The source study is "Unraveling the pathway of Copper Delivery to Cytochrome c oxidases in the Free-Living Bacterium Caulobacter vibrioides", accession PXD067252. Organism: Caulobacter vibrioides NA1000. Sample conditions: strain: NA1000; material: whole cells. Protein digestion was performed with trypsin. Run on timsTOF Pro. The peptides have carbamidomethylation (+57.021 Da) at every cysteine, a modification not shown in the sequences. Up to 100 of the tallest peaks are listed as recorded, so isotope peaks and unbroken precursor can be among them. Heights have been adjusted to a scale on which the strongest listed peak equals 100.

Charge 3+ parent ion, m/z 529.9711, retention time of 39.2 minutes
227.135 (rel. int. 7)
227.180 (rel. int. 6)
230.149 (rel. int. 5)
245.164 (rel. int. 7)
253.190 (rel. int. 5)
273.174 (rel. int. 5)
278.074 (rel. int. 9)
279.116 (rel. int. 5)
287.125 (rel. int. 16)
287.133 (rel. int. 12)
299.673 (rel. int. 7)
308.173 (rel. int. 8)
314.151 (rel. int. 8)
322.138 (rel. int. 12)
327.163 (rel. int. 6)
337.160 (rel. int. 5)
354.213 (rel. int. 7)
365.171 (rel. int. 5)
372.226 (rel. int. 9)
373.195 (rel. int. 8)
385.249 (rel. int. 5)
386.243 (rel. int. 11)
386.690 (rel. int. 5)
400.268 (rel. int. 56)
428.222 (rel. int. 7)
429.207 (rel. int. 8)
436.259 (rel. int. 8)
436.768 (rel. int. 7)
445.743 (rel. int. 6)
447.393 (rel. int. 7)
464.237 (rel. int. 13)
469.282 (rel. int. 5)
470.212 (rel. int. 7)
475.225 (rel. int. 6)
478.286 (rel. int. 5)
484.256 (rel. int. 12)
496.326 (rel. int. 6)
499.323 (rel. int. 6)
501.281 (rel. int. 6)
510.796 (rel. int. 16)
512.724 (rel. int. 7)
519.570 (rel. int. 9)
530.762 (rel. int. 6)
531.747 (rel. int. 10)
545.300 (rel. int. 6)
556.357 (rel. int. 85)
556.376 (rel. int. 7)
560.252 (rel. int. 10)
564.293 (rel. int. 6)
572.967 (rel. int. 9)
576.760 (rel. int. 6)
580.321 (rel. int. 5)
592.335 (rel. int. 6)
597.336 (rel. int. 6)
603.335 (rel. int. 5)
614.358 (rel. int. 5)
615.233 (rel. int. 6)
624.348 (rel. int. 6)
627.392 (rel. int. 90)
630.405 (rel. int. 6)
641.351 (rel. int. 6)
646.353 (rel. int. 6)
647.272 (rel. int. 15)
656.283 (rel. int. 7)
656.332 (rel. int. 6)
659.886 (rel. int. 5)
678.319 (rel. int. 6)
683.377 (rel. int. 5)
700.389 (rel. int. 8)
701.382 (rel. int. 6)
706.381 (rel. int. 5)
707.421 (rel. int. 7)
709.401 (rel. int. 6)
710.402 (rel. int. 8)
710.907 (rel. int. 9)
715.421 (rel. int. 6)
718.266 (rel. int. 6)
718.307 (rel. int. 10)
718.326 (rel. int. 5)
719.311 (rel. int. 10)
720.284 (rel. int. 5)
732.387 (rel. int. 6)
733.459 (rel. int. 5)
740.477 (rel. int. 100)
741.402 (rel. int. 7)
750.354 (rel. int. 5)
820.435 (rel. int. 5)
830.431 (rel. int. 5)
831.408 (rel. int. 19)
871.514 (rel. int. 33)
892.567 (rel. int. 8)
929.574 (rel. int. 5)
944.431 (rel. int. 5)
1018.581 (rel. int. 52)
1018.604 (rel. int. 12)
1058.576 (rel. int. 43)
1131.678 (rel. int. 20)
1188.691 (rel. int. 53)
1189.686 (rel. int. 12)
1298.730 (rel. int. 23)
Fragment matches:
ion	m/z
y3+ +KPR	400.268
y5+ +GV	556.357
y6+ +A	627.392
y7+ +L	740.477
y8+ +M	871.514
y8++	436.259
y9+ +F	1018.581
y10+ +I	1131.678
y11+ +G	1188.691
y13++ +TQ	709.401
y9-NH3++	501.281
y13-H2O++	700.389
b8-H2O+	830.431
b8-NH3+	831.408
b13-H2O+	1298.730
int(FM)	279.116
int(TQG)	287.133
y11+ M+1	1189.686
ID: AVTQGIFMLAGVKPR, probability 0.99
PTMs: none; Elemental formula: C72H122N20O18S; Monoisotopic mass: 1586.8967 Da; Mass error: -3.3 ppm; Intensity explained: 49%; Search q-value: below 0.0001